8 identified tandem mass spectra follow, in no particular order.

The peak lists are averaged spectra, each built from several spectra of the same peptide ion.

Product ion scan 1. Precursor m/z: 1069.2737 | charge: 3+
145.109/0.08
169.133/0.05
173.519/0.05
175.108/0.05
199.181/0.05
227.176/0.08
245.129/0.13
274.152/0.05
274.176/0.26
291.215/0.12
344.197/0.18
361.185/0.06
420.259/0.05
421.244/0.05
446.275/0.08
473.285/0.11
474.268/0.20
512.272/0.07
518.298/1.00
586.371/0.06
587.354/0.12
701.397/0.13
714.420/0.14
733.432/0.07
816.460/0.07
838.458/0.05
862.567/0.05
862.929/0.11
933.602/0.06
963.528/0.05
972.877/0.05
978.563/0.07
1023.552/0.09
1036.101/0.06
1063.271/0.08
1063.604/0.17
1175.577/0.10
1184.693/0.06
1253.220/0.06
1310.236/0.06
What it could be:
  (itraq4)-ESLLNHNAIINFFK(itraq4)DVEAGK(itraq4)IEK(itraq4) | firm, 99%
Mods: an iTRAQ 4-plex tag on the N-terminus, an iTRAQ 4-plex tag on K14, an iTRAQ 4-plex tag on K20 and an iTRAQ 4-plex tag on K23; Chemical formula: C135[13C]12H237N35[15N]4O40; Order taken from the database: N7-A8, I9-E17, G19-I21
Assignments:
145.109/0.08 intact tag
169.133/0.05 ?
173.519/0.05 ?
175.108/0.05 ?
199.181/0.05 ?
227.176/0.08 ?
245.129/0.13 ?
274.152/0.05 b1
274.176/0.26 ?
291.215/0.12 y1
344.197/0.18 ?
361.185/0.06 b2
420.259/0.05 y2
421.244/0.05 ?
446.275/0.08 a3
473.285/0.11 ?
474.268/0.20 b3
512.272/0.07 b8²⁺
518.298/1.00 ?
586.371/0.06 ?
587.354/0.12 b4
701.397/0.13 b5
714.420/0.14 ?
733.432/0.07 ?
816.460/0.07 ?
838.458/0.05 b6
862.567/0.05 y5
862.929/0.11 ?
933.602/0.06 y6
963.528/0.05 ?
972.877/0.05 ?
978.563/0.07 ?
1023.552/0.09 ?
1036.101/0.06 ?
1063.271/0.08 p-H2O³⁺
1063.604/0.17 p-NH3³⁺
1175.577/0.10 ?
1184.693/0.06 y17²⁺
1253.220/0.06 y18²⁺
1310.236/0.06 y19²⁺

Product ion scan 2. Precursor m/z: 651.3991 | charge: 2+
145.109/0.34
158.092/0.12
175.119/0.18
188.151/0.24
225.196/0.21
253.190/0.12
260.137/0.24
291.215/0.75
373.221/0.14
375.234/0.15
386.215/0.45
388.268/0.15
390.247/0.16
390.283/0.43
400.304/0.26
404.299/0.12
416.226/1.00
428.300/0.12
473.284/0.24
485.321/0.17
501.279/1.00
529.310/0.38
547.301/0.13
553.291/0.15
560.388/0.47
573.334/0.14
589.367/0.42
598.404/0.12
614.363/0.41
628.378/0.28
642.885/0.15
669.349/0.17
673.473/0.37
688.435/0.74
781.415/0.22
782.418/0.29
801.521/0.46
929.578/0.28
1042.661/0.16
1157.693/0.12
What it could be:
  (itraq4)-DLQIVTISLR | firm, 99%
Mods: an iTRAQ 4-plex tag on the N-terminus; Chemical formula: C55[13C]3H104N15[15N]O17; Order taken from the database: T6-I7, S8-L9
Assignments:
145.109/0.34 intact tag
158.092/0.12 y1-NH3
175.119/0.18 y1
188.151/0.24 ?
225.196/0.21 ?
253.190/0.12 ?
260.137/0.24 b1
291.215/0.75 ?
373.221/0.14 b2
375.234/0.15 y3
386.215/0.45 ?
388.268/0.15 ?
390.247/0.16 ?
390.283/0.43 ?
400.304/0.26 ?
404.299/0.12 ?
416.226/1.00 ?
428.300/0.12 ?
473.284/0.24 a3
485.321/0.17 ?
501.279/1.00 b3
529.310/0.38 ?
547.301/0.13 ?
553.291/0.15 ?
560.388/0.47 ?
573.334/0.14 ?
589.367/0.42 y5
598.404/0.12 ?
614.363/0.41 b4
628.378/0.28 ?
642.885/0.15 p-NH3²⁺
669.349/0.17 ?
673.473/0.37 ?
688.435/0.74 y6
781.415/0.22 ?
782.418/0.29 ?
801.521/0.46 y7
929.578/0.28 y8
1042.661/0.16 y9
1157.693/0.12 ?

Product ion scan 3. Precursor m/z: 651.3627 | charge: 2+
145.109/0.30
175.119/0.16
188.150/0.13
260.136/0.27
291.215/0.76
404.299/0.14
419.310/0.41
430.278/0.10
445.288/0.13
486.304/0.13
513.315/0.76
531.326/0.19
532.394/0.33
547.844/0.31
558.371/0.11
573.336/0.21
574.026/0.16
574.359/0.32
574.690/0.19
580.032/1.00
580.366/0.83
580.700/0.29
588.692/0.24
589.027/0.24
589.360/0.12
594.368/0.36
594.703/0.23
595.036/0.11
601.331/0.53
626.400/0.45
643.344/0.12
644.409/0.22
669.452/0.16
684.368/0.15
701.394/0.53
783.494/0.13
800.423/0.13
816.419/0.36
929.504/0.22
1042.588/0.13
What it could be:
  (itraq4)-DILDQAVIDR | firm, 99%
Mods: an iTRAQ 4-plex tag on the N-terminus; Chemical formula: C53[13C]3H96N15[15N]O19; Order taken from the database: V7-D9
Assignments:
145.109/0.30 intact tag
175.119/0.16 y1
188.150/0.13 ?
260.136/0.27 b1
291.215/0.76 ?
404.299/0.14 ?
419.310/0.41 ?
430.278/0.10 ?
445.288/0.13 ?
486.304/0.13 b3
513.315/0.76 ?
531.326/0.19 ?
532.394/0.33 ?
547.844/0.31 ?
558.371/0.11 ?
573.336/0.21 y5
574.026/0.16 ?
574.359/0.32 ?
574.690/0.19 ?
580.032/1.00 ?
580.366/0.83 ?
580.700/0.29 ?
588.692/0.24 ?
589.027/0.24 ?
589.360/0.12 ?
594.368/0.36 ?
594.703/0.23 ?
595.036/0.11 ?
601.331/0.53 b4
626.400/0.45 ?
643.344/0.12 ?
644.409/0.22 ?
669.452/0.16 ?
684.368/0.15 y6-NH3
701.394/0.53 y6
783.494/0.13 ?
800.423/0.13 b6
816.419/0.36 y7
929.504/0.22 y8
1042.588/0.13 y9

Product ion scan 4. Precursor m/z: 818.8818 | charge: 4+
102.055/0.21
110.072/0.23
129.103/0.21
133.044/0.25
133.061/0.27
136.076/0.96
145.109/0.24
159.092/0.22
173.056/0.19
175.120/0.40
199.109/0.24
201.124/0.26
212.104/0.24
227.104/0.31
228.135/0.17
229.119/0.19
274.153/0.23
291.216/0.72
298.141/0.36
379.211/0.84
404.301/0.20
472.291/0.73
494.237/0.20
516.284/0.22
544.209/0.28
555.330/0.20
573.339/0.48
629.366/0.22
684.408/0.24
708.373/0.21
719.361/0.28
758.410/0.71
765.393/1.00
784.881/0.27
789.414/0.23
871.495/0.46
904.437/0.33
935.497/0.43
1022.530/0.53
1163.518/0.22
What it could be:
  (itraq4)-EVVTSEDGSDC(cam)PEAMDLGTLSGIGTLDGFR | good, 90%
Mods: an iTRAQ 4-plex tag on the N-terminus and carbamidomethylation on C11; Chemical formula: C133[13C]3H218N35[15N]O53S2; Order taken from the database: S5-E6, G8-D10, C11-L20, G22-I23, T25-L26, G28-F29
Assignments:
102.055/0.21 imm(E)
110.072/0.23 ?
129.103/0.21 ?
133.044/0.25 imm(C(cam))
133.061/0.27 ?
136.076/0.96 ?
145.109/0.24 intact tag
159.092/0.22 ?
173.056/0.19 internal DG
175.120/0.40 y1
199.109/0.24 internal PE-CO
201.124/0.26 internal VT
212.104/0.24 ?
227.104/0.31 internal PE
228.135/0.17 internal GIG
229.119/0.19 internal DL
274.153/0.23 b1
291.216/0.72 ?
298.141/0.36 internal PEA
379.211/0.84 y3
404.301/0.20 ?
472.291/0.73 b3
494.237/0.20 y4
516.284/0.22 ?
544.209/0.28 internal PEAMD
555.330/0.20 b4-H2O
573.339/0.48 b4
629.366/0.22 ?
684.408/0.24 ?
708.373/0.21 y6
719.361/0.28 ?
758.410/0.71 ?
765.393/1.00 y7
784.881/0.27 ?
789.414/0.23 b6
871.495/0.46 ?
904.437/0.33 b7
935.497/0.43 y9
1022.530/0.53 y10
1163.518/0.22 b10

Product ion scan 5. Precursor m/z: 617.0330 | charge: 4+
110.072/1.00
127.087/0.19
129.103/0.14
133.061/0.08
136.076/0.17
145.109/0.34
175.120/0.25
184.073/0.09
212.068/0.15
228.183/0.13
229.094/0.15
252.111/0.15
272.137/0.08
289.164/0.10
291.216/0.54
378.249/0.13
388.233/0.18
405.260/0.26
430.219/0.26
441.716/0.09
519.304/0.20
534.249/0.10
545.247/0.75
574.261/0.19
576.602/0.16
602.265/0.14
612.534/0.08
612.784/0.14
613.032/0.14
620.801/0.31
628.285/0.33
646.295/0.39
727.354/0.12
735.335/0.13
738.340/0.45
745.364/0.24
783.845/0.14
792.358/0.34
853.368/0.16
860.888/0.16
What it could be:
  (itraq4)-GNNDTVHNNDK(itraq4)DDGFNMNR | firm, 99%
Mods: an iTRAQ 4-plex tag on the N-terminus and an iTRAQ 4-plex tag on K11; Chemical formula: C93[13C]6H153N33[15N]2O37S; Order taken from the database: G1-N3, N9-D10, K11-D12, G14-F15, N16-M17
Assignments:
110.072/1.00 imm(H)
127.087/0.19 ?
129.103/0.14 ?
133.061/0.08 ?
136.076/0.17 ?
145.109/0.34 intact tag
175.120/0.25 y1
184.073/0.09 ?
212.068/0.15 ?
228.183/0.13 ?
229.094/0.15 internal NN
252.111/0.15 internal HN
272.137/0.08 y2-NH3
289.164/0.10 y2
291.216/0.54 ?
378.249/0.13 ?
388.233/0.18 internal DK(itraq4)
405.260/0.26 ?
430.219/0.26 b3
441.716/0.09 b7²⁺
519.304/0.20 ?
534.249/0.10 y4
545.247/0.75 b4
574.261/0.19 y13³⁺
576.602/0.16 b13³⁺
602.265/0.14 ?
612.534/0.08 p-H2O⁴⁺
612.784/0.14 p-NH3⁴⁺
613.032/0.14 p-NH3⁴⁺ 13C
620.801/0.31 y9²⁺
628.285/0.33 b5-H2O
646.295/0.39 b5
727.354/0.12 b6-H2O
735.335/0.13 y11²⁺
738.340/0.45 y6
745.364/0.24 b6
783.845/0.14 y12-NH3²⁺
792.358/0.34 y12²⁺
853.368/0.16 y7
860.888/0.16 y13²⁺

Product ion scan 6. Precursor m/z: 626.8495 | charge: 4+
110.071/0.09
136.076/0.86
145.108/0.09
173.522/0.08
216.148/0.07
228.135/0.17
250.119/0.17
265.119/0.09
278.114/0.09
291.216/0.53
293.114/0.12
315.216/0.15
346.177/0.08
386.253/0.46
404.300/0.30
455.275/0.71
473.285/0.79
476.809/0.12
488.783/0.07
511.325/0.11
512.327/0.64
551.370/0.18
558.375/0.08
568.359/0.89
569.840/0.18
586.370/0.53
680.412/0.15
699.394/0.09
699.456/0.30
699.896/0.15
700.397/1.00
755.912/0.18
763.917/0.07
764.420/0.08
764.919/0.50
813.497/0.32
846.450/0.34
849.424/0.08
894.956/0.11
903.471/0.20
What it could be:
  (itraq4)-AVASILNYEFNDAK(itraq4)EFLK(itraq4) | firm, 99%
Mods: an iTRAQ 4-plex tag on the N-terminus, an iTRAQ 4-plex tag on K14 and an iTRAQ 4-plex tag on K18; Chemical formula: C108[13C]9H182N25[15N]3O32; Order taken from the database: F10-N11
Assignments:
110.071/0.09 ?
136.076/0.86 imm(Y)
145.108/0.09 intact tag
173.522/0.08 ?
216.148/0.07 b1
228.135/0.17 internal LN
250.119/0.17 internal NY-CO
265.119/0.09 internal YE-CO
278.114/0.09 internal NY
291.216/0.53 y1
293.114/0.12 internal YE
315.216/0.15 b2
346.177/0.08 ?
386.253/0.46 b3
404.300/0.30 y2
455.275/0.71 b4-H2O
473.285/0.79 b4
476.809/0.12 y5²⁺
488.783/0.07 ?
511.325/0.11 ?
512.327/0.64 y6²⁺
551.370/0.18 y3
558.375/0.08 a5
568.359/0.89 b5-H2O
569.840/0.18 y7²⁺
586.370/0.53 b5
680.412/0.15 y4
699.394/0.09 ?
699.456/0.30 b6
699.896/0.15 ?
700.397/1.00 y9²⁺
755.912/0.18 y10-H2O²⁺
763.917/0.07 ?
764.420/0.08 ?
764.919/0.50 y10²⁺
813.497/0.32 b7
846.450/0.34 y11²⁺
849.424/0.08 ?
894.956/0.11 y12-NH3²⁺
903.471/0.20 y12²⁺

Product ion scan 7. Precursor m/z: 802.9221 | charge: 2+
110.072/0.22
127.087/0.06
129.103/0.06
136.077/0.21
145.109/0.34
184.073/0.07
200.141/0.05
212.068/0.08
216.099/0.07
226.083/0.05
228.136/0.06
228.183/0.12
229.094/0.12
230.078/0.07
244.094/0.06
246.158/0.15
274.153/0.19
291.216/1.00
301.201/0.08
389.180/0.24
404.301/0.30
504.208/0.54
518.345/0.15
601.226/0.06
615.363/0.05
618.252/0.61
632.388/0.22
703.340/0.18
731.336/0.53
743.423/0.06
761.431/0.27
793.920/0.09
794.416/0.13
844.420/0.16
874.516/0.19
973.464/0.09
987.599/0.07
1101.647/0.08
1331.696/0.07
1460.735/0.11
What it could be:
  (itraq4)-EDDNLIENNIK(itraq4) | firm, 99%
Mods: an iTRAQ 4-plex tag on the N-terminus and an iTRAQ 4-plex tag on K11; Chemical formula: C62[13C]6H113N17[15N]2O25; Order taken from the database: none
Assignments:
110.072/0.22 ?
127.087/0.06 ?
129.103/0.06 ?
136.077/0.21 ?
145.109/0.34 intact tag
184.073/0.07 ?
200.141/0.05 internal NL-CO
212.068/0.08 ?
216.099/0.07 internal EN-CO
226.083/0.05 internal EN-H2O
228.136/0.06 internal NL
228.183/0.12 ?
229.094/0.12 internal NN
230.078/0.07 internal DN
244.094/0.06 internal EN
246.158/0.15 a1
274.153/0.19 b1
291.216/1.00 y1
301.201/0.08 ?
389.180/0.24 b2
404.301/0.30 y2
504.208/0.54 b3
518.345/0.15 y3
601.226/0.06 b4-NH3
615.363/0.05 y4-NH3
618.252/0.61 b4
632.388/0.22 y4
703.340/0.18 a5
731.336/0.53 b5
743.423/0.06 y5-H2O
761.431/0.27 y5
793.920/0.09 p-H2O²⁺
794.416/0.13 p-NH3²⁺
844.420/0.16 b6
874.516/0.19 y6
973.464/0.09 b7
987.599/0.07 y7
1101.647/0.08 y8
1331.696/0.07 y10
1460.735/0.11 ?

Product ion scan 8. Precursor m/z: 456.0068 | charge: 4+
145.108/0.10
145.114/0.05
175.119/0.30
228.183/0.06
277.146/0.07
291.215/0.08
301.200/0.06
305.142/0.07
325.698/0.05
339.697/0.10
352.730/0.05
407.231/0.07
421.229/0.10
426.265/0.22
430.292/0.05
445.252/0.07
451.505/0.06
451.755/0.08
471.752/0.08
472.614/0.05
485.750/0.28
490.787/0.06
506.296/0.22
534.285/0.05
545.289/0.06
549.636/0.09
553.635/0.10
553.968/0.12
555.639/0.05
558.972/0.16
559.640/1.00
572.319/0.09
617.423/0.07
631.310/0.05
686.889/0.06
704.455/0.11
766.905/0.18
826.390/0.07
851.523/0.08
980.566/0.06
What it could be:
  (itraq4)-C(cam)TK(itraq4)YEFSGLK(itraq4)R | firm, 99%
Mods: an iTRAQ 4-plex tag on the N-terminus, carbamidomethylation on C1, an iTRAQ 4-plex tag on K3 and an iTRAQ 4-plex tag on K10; Chemical formula: C73[13C]9H133N20[15N]3O21S; Order taken from the database: L9-K10
Assignments:
145.108/0.10 intact tag
145.114/0.05 ?
175.119/0.30 y1
228.183/0.06 ?
277.146/0.07 a1
291.215/0.08 ?
301.200/0.06 ?
305.142/0.07 b1
325.698/0.05 ?
339.697/0.10 b3²⁺
352.730/0.05 y5²⁺
407.231/0.07 ?
421.229/0.10 b4²⁺
426.265/0.22 y6²⁺
430.292/0.05 y2-NH3
445.252/0.07 ?
451.505/0.06 p-H2O⁴⁺
451.755/0.08 p-NH3⁴⁺
471.752/0.08 ?
472.614/0.05 y9³⁺
485.750/0.28 b5²⁺
490.787/0.06 y7²⁺
506.296/0.22 y10³⁺
534.285/0.05 ?
545.289/0.06 ?
549.636/0.09 b10³⁺
553.635/0.10 ?
553.968/0.12 ?
555.639/0.05 ?
558.972/0.16 ?
559.640/1.00 ?
572.319/0.09 y8²⁺
617.423/0.07 y4
631.310/0.05 b8²⁺
686.889/0.06 ?
704.455/0.11 y5
766.905/0.18 ?
826.390/0.07 ?
851.523/0.08 y6
980.566/0.06 y7

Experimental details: Taxon: Plasmodium falciparum. Fragmentation was done with HCD.